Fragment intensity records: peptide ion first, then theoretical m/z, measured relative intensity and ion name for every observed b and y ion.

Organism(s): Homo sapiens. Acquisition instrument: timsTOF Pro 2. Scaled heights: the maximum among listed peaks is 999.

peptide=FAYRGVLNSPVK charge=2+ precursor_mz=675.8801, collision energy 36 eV
343.234 <645> [y3], 430.266 <652> [y4], 538.277 <631> [b4], 544.309 <475> [y5]
807.451 <383> [b7], 813.483 <411> [y8], 921.494 <432> [b8], 1008.526 <999> [b9]
1203.684 <170> [y11]

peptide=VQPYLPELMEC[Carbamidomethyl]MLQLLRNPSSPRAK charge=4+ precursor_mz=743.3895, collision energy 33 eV
228.134 <999> [b2], 471.304 <761> [y4], 506.786 <734> [y9 2+], 563.328 <692> [y10 2+]
601.334 <538> [b5], 645.368 <552> [y6], 683.899 <824> [y12 2+], 740.441 <866> [y13 2+]
805.962 <482> [y14 2+], 827.430 <314> [b7], 856.464 <538> [y8], 885.977 <782> [y15 2+]
940.514 <552> [b8], 950.498 <650> [y16 2+], 1016.018 <664> [y17 2+], 1072.561 <629> [y18 2+]
1185.608 <755> [y20 2+], 1242.150 <671> [y21 2+], 1323.682 <587> [y22 2+]

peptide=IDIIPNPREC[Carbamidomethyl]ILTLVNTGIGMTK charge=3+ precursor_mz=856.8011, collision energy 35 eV
229.118 <155> [b2], 248.160 <164> [y2], 342.202 <801> [b3], 455.286 <689> [b4]
552.339 <89> [b5], 567.813 <126> [y11 2+], 661.350 <25> [b11 2+], 666.382 <191> [b6]
680.897 <136> [y13 2+], 821.419 <25> [y8], 825.434 <107> [y15 2+], 903.484 <144> [y16 2+]
952.011 <192> [y17 2+], 1009.032 <118> [y18 2+], 1048.579 <110> [b9], 1057.558 <999> [y19 2+]
1114.100 <186> [y20 2+], 1161.121 <158> [b21 2+], 1170.643 <131> [y21 2+], 1211.645 <126> [b22 2+]
1228.156 <105> [y22 2+]

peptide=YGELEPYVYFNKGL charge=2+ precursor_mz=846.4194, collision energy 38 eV
221.092 <462> [b2], 317.218 <412> [y3], 350.135 <691> [b3], 431.261 <476> [y4]
463.219 <426> [b4], 578.330 <322> [y5], 592.261 <999> [b5], 689.314 <254> [b6]
741.393 <308> [y6], 840.461 <200> [y7], 852.377 <154> [b7], 951.446 <272> [b8]
1100.578 <791> [y9], 1114.509 <258> [b9], 1229.620 <211> [y10], 1261.578 <204> [b10]
1342.704 <193> [y11], 1471.747 <319> [y12], 1560.737 <483> [b13]

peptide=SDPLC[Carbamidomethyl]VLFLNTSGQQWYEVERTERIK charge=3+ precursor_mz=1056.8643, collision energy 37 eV
413.203 <344> [b4], 416.298 <688> [y3], 672.302 <493> [b6], 1045.539 <149> [b9]
1062.527 <584> [y17 2+], 1119.069 <415> [y18 2+], 1192.603 <558> [y19 2+], 1249.145 <675> [y20 2+]
1262.102 <240> [b21 2+], 1378.695 <999> [y22 2+]

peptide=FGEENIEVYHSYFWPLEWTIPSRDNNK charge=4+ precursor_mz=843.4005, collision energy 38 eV
334.140 <215> [b3], 375.199 <193> [y3], 415.709 <187> [y7 2+], 463.182 <224> [b4]
522.775 <371> [y9 2+], 577.225 <293> [b5], 609.775 <21> [b10 2+], 615.815 <404> [y10 2+]
646.327 <224> [y5], 653.291 <322> [b11 2+], 680.336 <238> [y11 2+], 690.309 <242> [b6]
733.359 <135> [y6], 734.823 <289> [b12 2+], 785.405 <999> [y13 2+], 808.357 <240> [b13 2+]
819.352 <213> [b7], 830.411 <915> [y7], 878.444 <187> [y14 2+], 901.396 <193> [b14 2+]
918.420 <107> [b8], 943.496 <238> [y8], 951.979 <162> [y15 2+], 1006.465 <176> [b16 2+]
1033.510 <252> [y16 2+], 1044.543 <49> [y9], 1070.986 <277> [b17 2+], 1077.026 <273> [y17 2+]
1081.484 <158> [b9], 1145.556 <246> [y18 2+], 1164.026 <160> [b18 2+], 1214.550 <162> [b19 2+]
1218.543 <107> [b10], 1227.087 <207> [y19 2+], 1230.623 <148> [y10], 1271.092 <148> [b20 2+]
1276.621 <166> [y20 2+], 1305.575 <70> [b11], 1341.143 <154> [y21 2+], 1359.665 <205> [y11]
1468.638 <164> [b12], 1472.749 <41> [y12], 1569.802 <43> [y13], 1615.706 <100> [b13]

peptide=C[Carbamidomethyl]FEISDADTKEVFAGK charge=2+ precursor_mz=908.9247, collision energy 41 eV
204.134 <91> [y2], 422.240 <504> [y4], 437.149 <555> [b3], 521.308 <515> [y5]
637.265 <999> [b5], 879.493 <989> [y8], 994.520 <737> [y9], 1065.557 <424> [y10]
1267.616 <464> [y12]